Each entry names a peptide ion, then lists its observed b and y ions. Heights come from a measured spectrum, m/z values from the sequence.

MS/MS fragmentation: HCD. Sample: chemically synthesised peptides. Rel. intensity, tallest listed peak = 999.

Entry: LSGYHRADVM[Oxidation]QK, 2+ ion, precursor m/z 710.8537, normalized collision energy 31
• (147.113 : 208) y(1)
• (201.123 : 90) b(2)
• (258.145 : 455) b(3)
• (275.171 : 300) y(2)
• (393.206 : 108) b(7)++
• (422.207 : 212) y(3)
• (450.720 : 117) b(8)++
• (500.254 : 161) b(9)++
• (500.753 : 170) y(8)++
• (521.275 : 440) y(4)
• (558.267 : 112) b(5)
• (573.772 : 461) b(10)++
• (582.285 : 258) y(9)++
• (610.796 : 318) y(10)++
• (637.801 : 352) b(11)++
• (654.312 : 392) y(11)++
• (707.339 : 87) y(6)
• (714.368 : 163) b(6)
• (785.405 : 43) b(7)
• (863.440 : 111) y(7)
• (900.432 : 999) b(8)
• (999.501 : 452) b(9)
• (1000.499 : 331) y(8)
• (1146.536 : 380) b(10)
• (1274.595 : 126) b(11)

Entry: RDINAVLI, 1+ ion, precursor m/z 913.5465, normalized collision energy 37
• (272.135 : 999) b(2)
• (385.219 : 158) b(3)
• (499.262 : 424) b(4)
• (570.299 : 350) b(5)
• (669.368 : 292) b(6)
• (782.452 : 222) b(7)

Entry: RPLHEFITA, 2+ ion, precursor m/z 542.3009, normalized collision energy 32
• (191.103 : 293) y(2)
• (252.656 : 48) b(4)++
• (254.161 : 24) b(2)
• (304.187 : 19) y(3)
• (317.177 : 570) b(5)++
• (367.245 : 31) b(3)
• (390.711 : 999) b(6)++
• (447.253 : 179) b(7)++
• (451.255 : 3) y(4)
• (497.777 : 84) b(8)++
• (504.304 : 132) b(4)
• (633.347 : 313) b(5)
• (717.357 : 6) y(6)
• (780.415 : 378) b(6)
• (893.499 : 181) b(7)
• (994.547 : 4) b(8)

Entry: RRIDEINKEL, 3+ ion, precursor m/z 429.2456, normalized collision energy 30
• (132.102 : 249) y(1)
• (157.108 : 29) b(2)++
• (271.164 : 484) b(4)++
• (335.685 : 361) b(5)++
• (389.239 : 22) y(3)
• (392.227 : 215) b(6)++
• (449.249 : 635) b(7)++
• (503.282 : 29) y(4)
• (513.296 : 999) b(8)++
• (541.320 : 97) b(4)
• (577.817 : 210) b(9)++
• (616.366 : 30) y(5)
• (745.409 : 22) y(6)
• (783.447 : 19) b(6)
• (897.490 : 27) b(7)

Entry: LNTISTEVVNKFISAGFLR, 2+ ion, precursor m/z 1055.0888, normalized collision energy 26
• (175.119 : 252) y(1)
• (228.134 : 259) b(2)
• (329.182 : 493) b(3)
• (492.293 : 260) y(4)
• (650.362 : 697) y(6)
• (759.388 : 231) b(7)
• (763.446 : 352) y(7)
• (790.943 : 386) y(14)++
• (834.459 : 478) y(15)++
• (858.457 : 229) b(8)
• (891.001 : 506) y(16)++
• (910.515 : 716) y(8)
• (941.525 : 435) y(17)++
• (957.525 : 163) b(9)
• (998.547 : 283) y(18)++
• (1038.609 : 265) y(9)
• (1152.652 : 748) y(10)
• (1199.663 : 230) b(11)
• (1251.721 : 999) y(11)
• (1346.731 : 158) b(12)
• (1350.789 : 777) y(12)
• (1459.816 : 264) b(13)
• (1479.832 : 412) y(13)
• (1580.880 : 488) y(14)
• (1667.911 : 693) y(15)

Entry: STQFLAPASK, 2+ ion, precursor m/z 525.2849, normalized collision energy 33
• (147.113 : 61) y(1)
• (189.087 : 185) b(2)
• (234.145 : 145) y(2)
• (293.682 : 13) y(6)++
• (305.182 : 44) y(3)
• (317.146 : 118) b(3)
• (367.216 : 7) y(7)++
• (402.235 : 999) y(4)
• (431.245 : 29) y(8)++
• (464.214 : 79) b(4)
• (473.272 : 497) y(5)
• (481.769 : 10) y(9)++
• (577.298 : 16) b(5)
• (586.356 : 389) y(6)
• (648.335 : 8) b(6)
• (733.424 : 505) y(7)
• (861.483 : 124) y(8)

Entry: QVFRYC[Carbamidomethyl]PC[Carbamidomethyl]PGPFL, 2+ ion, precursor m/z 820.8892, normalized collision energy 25
• (132.102 : 2) y(1)
• (228.134 : 52) b(2)
• (279.170 : 23) y(2)
• (375.203 : 11) b(3)
• (376.223 : 312) y(3)
• (433.245 : 40) y(4)
• (476.229 : 8) b(7)++
• (530.297 : 999) y(5)
• (531.304 : 217) b(4)
• (556.244 : 49) b(8)++
• (604.771 : 13) b(9)++
• (633.281 : 101) b(10)++
• (633.792 : 54) y(10)++
• (681.808 : 65) b(11)++
• (690.328 : 41) y(6)
• (694.367 : 62) b(5)
• (707.326 : 9) y(11)++
• (755.342 : 127) b(12)++
• (787.381 : 295) y(7)
• (854.398 : 368) b(6)
• (947.411 : 48) y(8)
• (951.451 : 28) b(7)
• (1110.475 : 13) y(9)
• (1111.481 : 706) b(8)
• (1208.534 : 11) b(9)
• (1265.555 : 254) b(10)
• (1266.576 : 154) y(10)
• (1413.644 : 74) y(11)
• (1509.677 : 2) b(12)

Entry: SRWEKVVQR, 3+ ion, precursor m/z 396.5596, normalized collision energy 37
• (175.119 : 487) y(1)
• (244.140 : 361) b(2)
• (303.178 : 342) y(2)
• (393.716 : 77) b(6)++
• (402.246 : 999) y(3)
• (430.220 : 146) b(3)
• (501.314 : 547) y(4)
• (559.262 : 373) b(4)
• (629.409 : 72) y(5)
• (687.357 : 407) b(5)
• (786.426 : 16) b(6)

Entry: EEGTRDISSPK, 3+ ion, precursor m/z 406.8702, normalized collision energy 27
• (147.113 : 68) y(1)
• (209.618 : 13) y(4)++
• (244.166 : 355) y(2)
• (259.092 : 53) b(2)
• (331.198 : 92) y(3)
• (401.190 : 42) b(7)++
• (401.725 : 71) y(7)++
• (418.230 : 354) y(4)
• (452.248 : 112) y(8)++
• (480.759 : 999) y(9)++
• (531.314 : 40) y(5)
• (545.280 : 121) y(10)++
• (646.341 : 28) y(6)
• (688.290 : 14) b(6)

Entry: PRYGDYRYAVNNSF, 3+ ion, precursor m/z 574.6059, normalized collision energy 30
• (166.086 : 526) y(1)
• (253.118 : 195) y(2)
• (254.161 : 21) b(2)
• (295.140 : 16) b(5)++
• (454.722 : 71) b(7)++
• (536.254 : 52) b(8)++
• (571.773 : 351) b(9)++
• (589.273 : 422) b(5)
• (621.307 : 472) b(10)++
• (678.328 : 960) b(11)++
• (735.350 : 999) b(12)++
• (778.866 : 395) b(13)++

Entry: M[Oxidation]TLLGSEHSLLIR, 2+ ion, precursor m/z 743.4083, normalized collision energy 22
• (175.119 : 182) y(1)
• (249.090 : 310) b(2)
• (288.203 : 87) y(2)
• (362.174 : 467) b(3)
• (401.287 : 61) y(3)
• (475.258 : 298) b(4)
• (532.280 : 50) b(5)
• (601.403 : 83) y(5)
• (619.367 : 306) y(11)++
• (738.462 : 139) y(6)
• (954.537 : 154) y(8)
• (1011.558 : 999) y(9)
• (1124.642 : 504) y(10)
• (1237.726 : 62) y(11)
• (1311.698 : 144) b(12)